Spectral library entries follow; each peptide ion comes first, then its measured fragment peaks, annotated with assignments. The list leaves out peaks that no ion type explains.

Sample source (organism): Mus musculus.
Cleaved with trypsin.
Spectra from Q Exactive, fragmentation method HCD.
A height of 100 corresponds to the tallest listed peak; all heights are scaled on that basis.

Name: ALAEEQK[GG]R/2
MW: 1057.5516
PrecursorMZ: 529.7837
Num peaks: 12
86.097 53 imm L/I
157.133 100 a(2)
173.092 9 int AE-28
175.119 9 y(1)
185.128 71 b(2)
201.087 10 int AE
256.166 6 b(3)
494.267 10 y(7)^2
545.313 22 y(3)
674.357 44 y(4)
803.400 38 y(5)
874.436 80 y(6)
Conf.: 99%

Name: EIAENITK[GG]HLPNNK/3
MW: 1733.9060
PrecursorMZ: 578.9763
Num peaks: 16
129.102 51 y(1)-18
130.086 12 y(1)-17
147.112 9 y(1)
173.091 11 int AE-28
201.086 27 int AE
212.103 8 int PN
215.138 100 a(2)
243.133 11 b(2)
315.129 12 int AEN
472.246 61 y(4)
533.293 14 y(8)^2
589.835 12 y(9)^2
646.858 54 y(10)^2
722.393 11 y(6)
738.385 10 y(12)-17^2
746.888 58 y(12)^2
Conf.: 99%

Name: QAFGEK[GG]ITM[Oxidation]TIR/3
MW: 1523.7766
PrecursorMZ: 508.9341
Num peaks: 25
120.081 100 imm F
172.108 23 a(2)
175.119 35 y(1)
182.092 14 b(2)-18
183.076 6 b(2)-17
187.071 13 int GE
200.103 5 b(2)
288.204 13 y(2)
319.170 14 y(5)^2
330.145 6 b(3)-17
379.186 12 b(6)-18^2
387.166 6 b(4)-17
389.251 29 y(3)
429.212 7 int GEK[GG]
472.288 21 y(4)-64
496.780 13 y(7)^2
515.228 15 b(5)-18
536.287 32 y(4)
573.336 69 y(5)-64
576.280 6 int FGEK[GG]
637.334 84 y(5)
686.419 15 y(6)-64
750.415 31 y(6)
757.360 6 b(6)-18
758.349 7 b(6)-17
Conf.: 99%